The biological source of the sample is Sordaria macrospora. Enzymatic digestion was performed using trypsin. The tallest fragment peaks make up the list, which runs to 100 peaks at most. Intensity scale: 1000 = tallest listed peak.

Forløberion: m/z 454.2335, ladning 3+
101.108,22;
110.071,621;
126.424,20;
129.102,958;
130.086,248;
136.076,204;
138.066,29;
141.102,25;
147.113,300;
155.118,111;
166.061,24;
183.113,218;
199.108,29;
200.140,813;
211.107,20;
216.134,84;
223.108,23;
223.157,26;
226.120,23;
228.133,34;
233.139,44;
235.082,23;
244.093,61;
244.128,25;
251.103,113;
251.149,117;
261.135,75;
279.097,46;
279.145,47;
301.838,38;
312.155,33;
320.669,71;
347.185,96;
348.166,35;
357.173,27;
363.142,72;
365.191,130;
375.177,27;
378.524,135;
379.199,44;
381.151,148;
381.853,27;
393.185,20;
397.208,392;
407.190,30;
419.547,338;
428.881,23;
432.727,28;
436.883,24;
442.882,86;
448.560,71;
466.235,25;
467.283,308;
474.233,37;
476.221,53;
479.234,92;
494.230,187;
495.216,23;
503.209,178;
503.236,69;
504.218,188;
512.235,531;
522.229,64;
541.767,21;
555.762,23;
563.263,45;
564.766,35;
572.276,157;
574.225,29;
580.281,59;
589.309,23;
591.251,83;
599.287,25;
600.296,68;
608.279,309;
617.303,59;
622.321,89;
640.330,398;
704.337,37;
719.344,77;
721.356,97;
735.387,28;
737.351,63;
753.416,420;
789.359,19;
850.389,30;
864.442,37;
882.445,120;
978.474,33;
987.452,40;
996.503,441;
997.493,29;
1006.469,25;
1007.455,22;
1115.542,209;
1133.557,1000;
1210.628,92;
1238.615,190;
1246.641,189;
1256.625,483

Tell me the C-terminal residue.
Lysine (K)

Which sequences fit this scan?
NLHNEIKDYSK (confidence 99%)

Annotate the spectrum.
1133.557: y9
129.102: y1-H2O
200.140: a2
110.071: imm(H)
512.235: y4
996.503: y8
753.416: y6
640.330: y5
397.208: y3
608.279: b5
147.113: y1
130.086: y1-NH3
1115.542: y9-H2O
136.076: imm(Y)
1246.641: y10
494.230: y4-H2O
381.151: internal-HNE
378.524: y9^3
365.191: b3
882.445: y7
251.149: internal-LH
251.103: internal-YS
721.356: b6
347.185: b3-H2O
479.234: b4
622.321: y5-H2O
216.134: y2-H2O
591.251: b5-NH3
363.142: internal-HNE-H2O
320.669: y5^2
448.560: prec-NH3^3
244.093: internal-NE
580.281: a5
279.097: internal-DY
379.199: y3-H2O
704.337: b6-NH3
474.233: b8-NH3^2
864.442: y7-H2O
348.166: b3-NH3
228.133: b2
978.474: y8-H2O
312.155: y5-NH3^2
407.190: internal-KDY
199.108: y3^2
432.727: y7-H2O^2
223.157: internal-LH-CO
599.287: b10-NH3^2
244.128: internal-KD
495.216: y4-NH3
555.762: b9-NH3^2
223.108: internal-YS-CO
101.108: imm(K)
211.107: b2-NH3